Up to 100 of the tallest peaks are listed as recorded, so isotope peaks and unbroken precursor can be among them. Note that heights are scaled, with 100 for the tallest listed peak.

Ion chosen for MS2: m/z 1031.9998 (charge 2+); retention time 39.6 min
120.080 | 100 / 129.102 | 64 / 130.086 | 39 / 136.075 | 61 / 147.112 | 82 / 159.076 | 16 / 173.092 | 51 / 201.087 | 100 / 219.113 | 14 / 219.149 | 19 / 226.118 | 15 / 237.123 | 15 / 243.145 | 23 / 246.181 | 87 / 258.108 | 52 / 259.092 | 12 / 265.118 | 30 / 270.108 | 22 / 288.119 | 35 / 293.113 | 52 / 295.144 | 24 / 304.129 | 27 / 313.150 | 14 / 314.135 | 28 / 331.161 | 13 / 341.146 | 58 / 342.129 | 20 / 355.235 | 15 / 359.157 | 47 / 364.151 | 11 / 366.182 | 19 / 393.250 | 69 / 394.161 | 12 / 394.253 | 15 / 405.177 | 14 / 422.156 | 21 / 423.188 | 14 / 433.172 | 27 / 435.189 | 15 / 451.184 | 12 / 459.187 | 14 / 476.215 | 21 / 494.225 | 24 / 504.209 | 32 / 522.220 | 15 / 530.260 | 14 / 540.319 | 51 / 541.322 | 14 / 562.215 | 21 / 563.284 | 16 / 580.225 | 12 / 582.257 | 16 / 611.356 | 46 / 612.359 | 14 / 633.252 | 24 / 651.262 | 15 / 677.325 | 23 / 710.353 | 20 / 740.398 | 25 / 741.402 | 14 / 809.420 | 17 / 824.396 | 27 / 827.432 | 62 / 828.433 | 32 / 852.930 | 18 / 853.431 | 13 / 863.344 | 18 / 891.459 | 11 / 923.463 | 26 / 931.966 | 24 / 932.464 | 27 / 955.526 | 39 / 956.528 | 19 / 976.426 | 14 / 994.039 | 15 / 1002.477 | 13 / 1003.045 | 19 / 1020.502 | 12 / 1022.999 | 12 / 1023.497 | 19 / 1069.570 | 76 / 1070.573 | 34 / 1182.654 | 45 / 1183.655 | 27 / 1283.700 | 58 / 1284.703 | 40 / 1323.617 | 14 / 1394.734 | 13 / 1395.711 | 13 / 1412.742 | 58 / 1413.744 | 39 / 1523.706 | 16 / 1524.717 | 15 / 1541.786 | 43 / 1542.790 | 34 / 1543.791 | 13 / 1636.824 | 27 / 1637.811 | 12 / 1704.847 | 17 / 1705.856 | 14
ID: AEGTYEETLNKSEAFFVK (prob. 0.99)
Molecular formula: C93H139N21O32; Monoisotopic mass: 2061.9895 Da; Intensity explained: 80%; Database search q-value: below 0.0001; Order not fixed by the main ion series: A1-E2
Fragment annotation: y1 at 147.112, y2 at 246.181, y3 at 393.250, y4 at 540.319, y5 at 611.356, y6 at 740.398, y7 at 827.432, y8 at 955.526, y9 at 1069.570, y10 at 1182.654, y11 at 1283.700, y12 at 1412.742, y13 at 1541.786, y14 at 1704.847, y14^2+ at 852.930, y16^2+ at 931.966, b2 at 201.087, b3 at 258.108, b4 at 359.157, b5 at 522.220, b6 at 651.262, b12 at 1323.617, y1-18 at 129.102, y1-17 at 130.086, y7-18 at 809.420, y12-18 at 1394.734, y12-17 at 1395.711, b4-18 at 341.146, b5-18 at 504.209, b6-18 at 633.252, b8-18 at 863.344, b9-18 at 976.426, a2 at 173.092, a4 at 331.161, a5 at 494.225, p-18^2+ at 1022.999, p-17^2+ at 1023.497, int(GT) at 159.076, int(AF) at 219.113, int(TY-28) at 237.123, int(NK) at 243.145, int(EE) at 259.092, int(TY) at 265.118, int(EGT-18) at 270.108, int(EGT) at 288.119, int(YE) at 293.113, int(FF) at 295.144, int(AFF) at 366.182, int(TYE) at 394.161, int(YEE) at 422.156, int(SEAF) at 435.189, int(EGTY) at 451.184, Imm-F at 120.080, Imm-Y at 136.075, y3 iso1 at 394.253, y4 iso1 at 541.322, y5 iso1 at 612.359, y6 iso1 at 741.402, y7 iso1 at 828.433, y14^2+ iso1 at 853.431, y16^2+ iso1 at 932.464, y8 iso1 at 956.528, y9 iso1 at 1070.573, y10 iso1 at 1183.655, y11 iso1 at 1284.703, y12 iso1 at 1413.744, y13 iso1 at 1542.790, y13 iso2 at 1543.791, y14 iso1 at 1705.856

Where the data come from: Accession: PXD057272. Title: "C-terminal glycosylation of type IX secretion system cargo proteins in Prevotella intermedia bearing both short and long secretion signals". The sample derives from Prevotella intermedia ATCC 25611 = DSM 20706. Experimental condition: strain: ATCC 25611; medium: brain-heart infusion and tryptic soy broth with hemin, vitamin K and cysteine; time: 24 h growth. Proteins were digested with trypsin. Spectrometer: Orbitrap Fusion Lumos.